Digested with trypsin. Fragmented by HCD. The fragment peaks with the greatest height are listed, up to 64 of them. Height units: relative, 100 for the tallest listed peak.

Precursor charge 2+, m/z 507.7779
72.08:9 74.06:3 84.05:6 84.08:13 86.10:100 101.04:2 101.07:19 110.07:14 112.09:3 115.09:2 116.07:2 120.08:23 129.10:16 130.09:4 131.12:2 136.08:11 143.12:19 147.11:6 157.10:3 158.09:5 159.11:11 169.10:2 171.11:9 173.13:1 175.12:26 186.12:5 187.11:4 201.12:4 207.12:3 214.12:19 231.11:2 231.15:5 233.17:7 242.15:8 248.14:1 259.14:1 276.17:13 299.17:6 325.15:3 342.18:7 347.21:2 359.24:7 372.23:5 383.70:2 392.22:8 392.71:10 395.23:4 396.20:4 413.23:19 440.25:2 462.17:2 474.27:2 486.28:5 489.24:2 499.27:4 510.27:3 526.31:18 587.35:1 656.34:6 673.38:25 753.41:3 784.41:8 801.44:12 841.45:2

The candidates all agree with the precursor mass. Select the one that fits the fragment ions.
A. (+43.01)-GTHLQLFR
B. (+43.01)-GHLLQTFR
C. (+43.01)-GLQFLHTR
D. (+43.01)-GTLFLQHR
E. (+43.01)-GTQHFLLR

Option C: (+43.01)-GLQFLHTR. b and y ions matched in the spectrum: 2 for A, 2 for B, 10 for C, 2 for D and 2 for E.

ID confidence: confident, 99%
Peaks accounted for: [(175.12, "y(1)"), (276.17, "y(2)"), (413.23, "y(3)"), (526.31, "y(4)"), (673.38, "y(5)"), (801.44, "y(6)"), (101.04, "b(1)"), (214.12, "b(2)"), (342.18, "b(3)"), (489.24, "b(4)"), (158.09, "y(1)-NH3"), (259.14, "y(2)-NH3"), (396.20, "y(3)-NH3"), (784.41, "y(6)-NH3"), (392.22, "y(6)-H2O++"), (392.71, "y(6)-NH3++"), (325.15, "b(3)-NH3"), (186.12, "a(2)"), (242.15, "int. LQ"), (74.06, "imm(T)"), (84.05, "imm(Q-NH3)"), (86.10, "imm(L/I)"), (101.07, "imm(Q)"), (110.07, "imm(H)"), (112.09, "imm(R-NH3)"), (120.08, "imm(F)")]